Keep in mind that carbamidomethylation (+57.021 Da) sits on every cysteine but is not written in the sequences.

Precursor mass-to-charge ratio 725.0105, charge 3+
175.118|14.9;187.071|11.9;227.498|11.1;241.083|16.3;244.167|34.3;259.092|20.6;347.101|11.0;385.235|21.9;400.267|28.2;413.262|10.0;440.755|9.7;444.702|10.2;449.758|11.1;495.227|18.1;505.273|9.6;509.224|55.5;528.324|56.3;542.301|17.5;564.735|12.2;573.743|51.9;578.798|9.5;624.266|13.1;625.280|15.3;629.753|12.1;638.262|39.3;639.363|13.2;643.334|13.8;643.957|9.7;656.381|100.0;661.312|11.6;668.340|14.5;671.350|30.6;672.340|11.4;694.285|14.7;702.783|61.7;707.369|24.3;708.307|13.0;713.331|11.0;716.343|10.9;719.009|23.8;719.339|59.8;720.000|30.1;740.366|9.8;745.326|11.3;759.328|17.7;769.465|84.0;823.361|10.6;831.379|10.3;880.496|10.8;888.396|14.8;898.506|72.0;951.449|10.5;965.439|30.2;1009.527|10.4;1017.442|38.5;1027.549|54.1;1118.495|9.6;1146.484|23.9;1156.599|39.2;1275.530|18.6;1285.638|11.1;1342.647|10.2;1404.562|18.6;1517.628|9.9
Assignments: 244.167 -> y2, 400.267 -> y3, 528.324 -> y4, 656.381 -> y5, 769.465 -> y6, 385.235 -> y6 2+, 898.506 -> y7, 449.758 -> y7 2+, 1027.549 -> y8, 1156.599 -> y9, 578.798 -> y9 2+, 1285.638 -> y10, 1342.647 -> y11, 413.262 -> b3, 542.301 -> b4, 671.350 -> b5, 831.379 -> b6, 888.396 -> b7, 444.702 -> b7 2+, 1017.442 -> b8, 509.224 -> b8 2+, 1146.484 -> b9, 573.743 -> b9 2+, 1275.530 -> b10, 638.262 -> b10 2+, 1404.562 -> b11, 702.783 -> b11 2+, 1517.628 -> b12, 759.328 -> b12 2+, 823.361 -> b13 2+, 965.439 -> b15 2+, 639.363 -> y5-NH3, 880.496 -> y7-H2O, 440.755 -> y7-H2O 2+, 1009.527 -> y8-H2O, 505.273 -> y8-H2O 2+, 564.735 -> b9-H2O 2+, 629.753 -> b10-NH3 2+, 694.285 -> b11-NH3 2+, 719.009 -> precursor-H2O 3+, 719.339 -> precursor-NH3 3+, 187.071 -> int(GE), 241.083 -> int(EE-H2O), 259.092 -> int(EE), 347.101 -> int(ECG)
Assignment: RKQEECGEEEELQQRPK
Probability: 0.99
Could also be: none close
Intensity explained: 82%; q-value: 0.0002; Taxon: Bos taurus; Precursor neutral mass: 2172.010 Da

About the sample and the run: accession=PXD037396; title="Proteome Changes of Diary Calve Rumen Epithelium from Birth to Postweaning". The sample was taken from Bos taurus. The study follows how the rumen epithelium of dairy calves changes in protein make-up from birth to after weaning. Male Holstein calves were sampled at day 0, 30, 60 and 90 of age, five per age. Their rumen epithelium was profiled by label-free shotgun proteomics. Recorded for this sample: strain: Holstein; material: rumen epithelium. The digestion used trypsin. Instrument: Q Exactive HF (fragmentation by HCD).